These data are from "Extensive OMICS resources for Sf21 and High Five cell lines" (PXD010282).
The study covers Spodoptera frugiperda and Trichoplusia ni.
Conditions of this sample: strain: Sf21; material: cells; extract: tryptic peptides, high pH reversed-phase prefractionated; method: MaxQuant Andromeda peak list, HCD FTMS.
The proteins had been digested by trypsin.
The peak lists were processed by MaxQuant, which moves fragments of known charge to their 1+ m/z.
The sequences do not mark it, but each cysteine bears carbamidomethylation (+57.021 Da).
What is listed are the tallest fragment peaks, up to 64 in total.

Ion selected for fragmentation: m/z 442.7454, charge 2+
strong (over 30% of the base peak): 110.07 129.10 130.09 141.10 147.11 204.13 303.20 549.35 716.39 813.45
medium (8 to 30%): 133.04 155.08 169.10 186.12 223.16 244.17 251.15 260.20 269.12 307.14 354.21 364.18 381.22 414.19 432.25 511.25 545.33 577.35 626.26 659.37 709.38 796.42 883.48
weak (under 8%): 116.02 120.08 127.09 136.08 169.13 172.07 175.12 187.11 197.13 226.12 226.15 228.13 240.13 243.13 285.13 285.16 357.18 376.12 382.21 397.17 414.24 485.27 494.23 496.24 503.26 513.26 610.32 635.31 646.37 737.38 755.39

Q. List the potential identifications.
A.
- APGNIEVGK	firm

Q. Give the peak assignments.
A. int. PG-CO = 127.09, y1-H2O = 129.10, y1-NH3 = 130.09, a2 = 141.10, y1 = 147.11, int. PG = 155.08, b2 = 169.10, int. GN = 172.07, y2-H2O = 186.12, y2-NH3 = 187.11, y2 = 204.13, b3 = 226.12, int. NI = 228.13, int. IE = 243.13, int. PGN = 269.12, int. GNI = 285.16, y3 = 303.20, int. NIE = 357.18, int. PGNI = 382.21, y4-H2O = 414.24, y4 = 432.25, int. PGNIE = 511.25, y5 = 545.33, int. PGNIEV = 610.32, y6 = 659.37, y7 = 716.39, y8-NH3 = 796.42, y8 = 813.45